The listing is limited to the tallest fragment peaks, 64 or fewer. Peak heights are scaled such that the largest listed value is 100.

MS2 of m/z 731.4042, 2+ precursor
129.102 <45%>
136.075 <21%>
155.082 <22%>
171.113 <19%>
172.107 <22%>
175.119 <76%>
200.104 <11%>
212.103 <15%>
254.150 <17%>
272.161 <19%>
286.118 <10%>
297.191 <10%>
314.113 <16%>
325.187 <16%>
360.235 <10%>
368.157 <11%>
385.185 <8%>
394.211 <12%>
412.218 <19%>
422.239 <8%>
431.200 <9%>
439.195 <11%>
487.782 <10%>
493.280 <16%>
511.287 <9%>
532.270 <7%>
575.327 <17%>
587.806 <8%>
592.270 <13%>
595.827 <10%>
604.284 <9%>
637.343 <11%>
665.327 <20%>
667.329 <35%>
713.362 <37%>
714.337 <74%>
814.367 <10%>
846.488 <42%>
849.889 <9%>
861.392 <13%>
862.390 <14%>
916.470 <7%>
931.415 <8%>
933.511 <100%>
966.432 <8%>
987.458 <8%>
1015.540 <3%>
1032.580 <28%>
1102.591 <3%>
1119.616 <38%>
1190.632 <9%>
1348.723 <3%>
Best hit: LGTASVSGTITNGKR
Posterior probability: 99%
Modifications: none | Elemental formula: C60H108N20O22 | Calculated monoisotopic mass: 1460.7947 Da | Error: -0.6 ppm | Explained intensity: 45% | Order not shown by the fragments: G8-I10, T11-N12, G13-K14
Fragment ions: b2 at 171.11 | y1 at 175.12 | b3-H2O at 254.15 | b3 at 272.16 | b4-H2O at 325.19 | y3 at 360.24 | b5-H2O at 412.22 | b6-H2O at 511.29 | y5 at 575.33 | y12²⁺ at 595.83 | y13-H2O²⁺ at 637.34 | y8 at 846.49 | y9 at 933.51 | y10-NH3 at 1015.54 | y10 at 1032.58 | b12 at 1102.59 | y11 at 1119.62 | y12 at 1190.63 | y14 at 1348.72

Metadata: Organism(s): Mus musculus. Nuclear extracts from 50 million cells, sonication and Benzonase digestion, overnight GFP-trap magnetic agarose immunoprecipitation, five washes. The sample: material: nuclear extract; extract: GFP-trap immunoprecipitate. Cleavage enzyme: trypsin. The mass spectrometer used was Q Exactive HF-X, with HCD as the fragmentation method.